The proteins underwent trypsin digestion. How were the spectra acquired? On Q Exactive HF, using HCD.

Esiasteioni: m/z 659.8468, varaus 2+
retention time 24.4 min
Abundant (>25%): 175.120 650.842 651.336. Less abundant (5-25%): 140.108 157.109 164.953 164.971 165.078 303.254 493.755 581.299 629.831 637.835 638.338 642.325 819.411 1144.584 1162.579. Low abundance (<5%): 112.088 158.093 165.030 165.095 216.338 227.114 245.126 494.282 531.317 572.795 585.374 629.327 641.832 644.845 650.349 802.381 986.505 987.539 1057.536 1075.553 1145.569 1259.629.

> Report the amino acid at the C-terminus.
R, that is, arginine.

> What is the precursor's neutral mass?
Result 1317.679 Da; calc: (m/z − 1.00728) × 2.

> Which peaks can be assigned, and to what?
| m/z | ion |
|---|---|
| 112.088 | immonium R-NH3 |
| 157.109 | y1-H2O+ |
| 158.093 | y1-NH3+ |
| 175.120 | y1+ |
| 227.114 | b2-NH3+ |
| 245.126 | y2-NH3+ |
| 493.755 | b8++ |
| 572.795 | b10++ |
| 650.842 | prec-H2O++ |
| 651.336 | prec-NH3++ |
| 802.381 | b7+ |
| 986.505 | b8+ |
| 1057.536 | b9+ |
| 1075.553 | y9+ |
| 1144.584 | b10+ |
| 1145.569 | y10-NH3+ |
| 1162.579 | y10+ |

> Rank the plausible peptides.
1. RSSQTQNK[Propionyl]ASR (confidence 0.90)